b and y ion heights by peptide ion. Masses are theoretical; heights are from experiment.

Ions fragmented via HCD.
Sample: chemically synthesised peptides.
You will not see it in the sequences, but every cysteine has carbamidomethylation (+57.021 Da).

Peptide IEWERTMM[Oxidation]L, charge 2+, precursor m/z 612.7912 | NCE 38
132.102 / 14 "y1", 243.134 / 75 "b2", 279.137 / 21 "y2", 429.213 / 7 "b3", 556.249 / 11 "y8(2+)", 667.327 / 21 "y5"
714.357 / 25 "b5", 796.369 / 39 "y6", 946.445 / 21 "b7", 982.448 / 100 "y7", 1093.480 / 14 "b8", 1111.491 / 39 "y8"

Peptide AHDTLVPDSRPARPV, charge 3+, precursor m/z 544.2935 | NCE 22
209.103 / 30 "b2", 391.735 / 100 "y7(2+)", 654.375 / 20 "y12(2+)", 711.889 / 60 "y13(2+)", 849.410 / 10 "b8"

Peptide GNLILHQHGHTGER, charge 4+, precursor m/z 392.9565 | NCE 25
172.072 / 18 "b2", 175.119 / 3 "y1", 231.619 / 2 "y4(2+)", 285.156 / 5 "b3", 300.148 / 3 "y5(2+)", 328.659 / 5 "y6(2+)"
353.501 / 37 "y9(3+)", 361.183 / 6 "y3", 391.195 / 100 "y10(3+)", 397.189 / 7 "y7(2+)", 428.890 / 36 "y11(3+)", 461.218 / 8 "y8(2+)"
462.231 / 11 "y4", 466.585 / 30 "y12(3+)", 529.747 / 26 "y9(2+)", 586.289 / 24 "y10(2+)", 599.290 / 2 "y5", 642.831 / 4 "y11(2+)"
656.311 / 4 "y6", 793.370 / 3 "y7", 921.429 / 2 "y8"

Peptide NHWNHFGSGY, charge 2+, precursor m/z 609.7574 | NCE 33
182.081 / 37 "y1", 239.103 / 30 "y2", 252.109 / 100 "b2", 326.135 / 9 "y3", 345.149 / 27 "b5(2+)", 383.156 / 6 "y4"
418.683 / 10 "b6(2+)", 438.188 / 49 "b3", 447.194 / 10 "b7(2+)", 490.710 / 5 "b8(2+)", 519.220 / 3 "b9(2+)", 530.225 / 10 "y5"
552.231 / 21 "b4", 552.736 / 16 "y9(2+)", 667.283 / 17 "y6", 689.290 / 25 "b5", 781.326 / 9 "y7", 836.359 / 4 "b6"
967.406 / 21 "y8"

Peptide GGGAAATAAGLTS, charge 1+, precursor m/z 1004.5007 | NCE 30
207.098 / 13 "y2", 243.109 / 27 "b4", 314.146 / 84 "b5", 385.183 / 100 "b6", 448.240 / 20 "y5", 486.231 / 73 "b7"
519.277 / 20 "y6", 557.268 / 91 "b8", 620.325 / 20 "y7", 628.305 / 60 "b9", 685.326 / 49 "b10", 798.410 / 33 "b11"
899.458 / 24 "b12"

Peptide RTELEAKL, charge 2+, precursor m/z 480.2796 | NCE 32
132.102 / 6 "y1", 260.197 / 16 "y2", 331.234 / 9 "y3", 387.199 / 10 "b3", 414.732 / 2 "b7(2+)", 500.283 / 16 "b4"
629.325 / 100 "b5", 700.362 / 77 "b6", 828.457 / 11 "b7"

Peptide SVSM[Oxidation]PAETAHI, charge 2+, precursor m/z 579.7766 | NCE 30
187.108 / 22 "b2", 269.161 / 15 "y2", 274.140 / 12 "b3", 369.693 / 11 "y7(2+)", 421.175 / 7 "b4", 441.246 / 7 "y4"
443.210 / 7 "y8(2+)", 486.726 / 10 "y9(2+)", 570.288 / 7 "y5", 738.378 / 100 "y7", 885.413 / 7 "y8", 972.445 / 21 "y9"

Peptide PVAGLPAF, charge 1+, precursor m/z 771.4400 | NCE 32
166.086 / 1 "y1", 197.128 / 27 "b2", 237.123 / 5 "y2", 268.166 / 28 "b3", 325.187 / 100 "b4", 334.176 / 71 "y3"
438.271 / 41 "b5", 447.260 / 5 "y4", 535.324 / 5 "b6", 575.319 / 1 "y6", 606.361 / 3 "b7"

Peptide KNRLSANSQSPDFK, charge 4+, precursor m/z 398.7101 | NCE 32
147.113 / 30 "y1", 253.634 / 24 "y4(2+)", 294.181 / 100 "y2", 297.150 / 2 "y5(2+)", 300.185 / 5 "b5(2+)", 335.703 / 19 "b6(2+)"
392.725 / 30 "b7(2+)", 399.246 / 7 "b3", 409.208 / 25 "y3", 436.241 / 47 "b8(2+)", 500.270 / 6 "b9(2+)", 506.261 / 62 "y4"
512.330 / 3 "b4", 593.293 / 33 "y5", 599.362 / 3 "b5", 670.399 / 11 "b6", 784.442 / 9 "b7", 871.474 / 3 "b8"